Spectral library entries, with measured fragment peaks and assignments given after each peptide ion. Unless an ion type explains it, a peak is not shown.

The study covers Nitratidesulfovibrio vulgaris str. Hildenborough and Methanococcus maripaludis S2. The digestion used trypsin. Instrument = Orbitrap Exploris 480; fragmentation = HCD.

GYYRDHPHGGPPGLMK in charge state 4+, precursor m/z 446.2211
104.053	8	immonium M
110.072	8	immonium H
129.103	20	y1-H2O
130.087	8	y1-NH3
136.076	7	immonium Y
147.113	18	y1
155.082	5	internal GP
193.098	10	a2
268.167	10	internal PGL
278.154	15	y2
349.162	5	internal PHGG
361.831	6	b9^3
380.838	9	b10^3
448.262	20	y4
513.731	6	b8^2
521.267	8	y14^3
542.243	14	b9^2
545.313	30	y5
570.754	100	b10^2
619.278	4	b11^2
655.286	5	b5
696.319	6	b13^2
792.343	26	b6
How sure: firm

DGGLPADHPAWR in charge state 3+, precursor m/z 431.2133
110.072	13	immonium H
141.103	8	internal PA-CO
145.061	10	a2
169.098	7	internal PA
173.056	20	b2
175.119	8	y1
230.078	41	b3
265.149	7	y4^2
284.125	11	internal PAD
333.679	10	y5^2
391.192	6	y6^2
421.185	13	internal PADH
426.711	15	y7^2
466.232	8	y8-H2O^2
475.238	100	y8^2
529.290	68	y4
666.350	26	y5
781.377	16	y6
852.415	14	y7
949.468	6	y8
How sure: firm

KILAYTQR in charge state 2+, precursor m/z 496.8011
112.087	6	immonium R-NH3
175.120	21	y1
567.290	14	y4
638.329	37	y5
751.412	100	y6
864.500	34	y7
How sure: firm

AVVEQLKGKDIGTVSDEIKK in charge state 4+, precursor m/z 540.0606
129.102	42	y1-H2O
143.118	100	a2
147.113	15	y1
171.113	29	b2
201.124	19	internal TV
229.119	16	internal VE
275.208	8	y2
357.178	11	internal VEQ
630.019	17	y17^3
632.363	7	y5
663.042	60	y18^3
695.385	7	y13^2
719.395	35	y6
759.433	11	y14^2
815.972	9	y15^2
818.466	15	y7
871.491	8	y16-NH3^2
880.010	6	y16^2
919.510	9	y8
944.524	7	y17^2
976.533	20	y9
How sure: firm

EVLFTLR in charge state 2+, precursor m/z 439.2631
102.055	5	a1
120.081	34	immonium F
158.093	2	y1-NH3
175.119	17	y1
201.124	58	a2
211.108	8	b2-H2O
215.140	3	internal TL
229.119	15	b2
233.165	12	internal LF-CO
249.124	3	internal FT
261.159	4	internal LF
271.176	4	y2-NH3
288.204	10	y2
316.204	3	y5-H2O^2
324.193	6	b3-H2O
325.205	2	y5^2
344.198	2	internal LFT-H2O
362.207	2	internal LFT
372.226	3	y3-NH3
389.251	68	y3
518.311	8	y4-H2O
536.320	100	y4
631.389	2	y5-H2O
632.377	2	y5-NH3
649.404	89	y5
748.472	3	y6
How sure: firm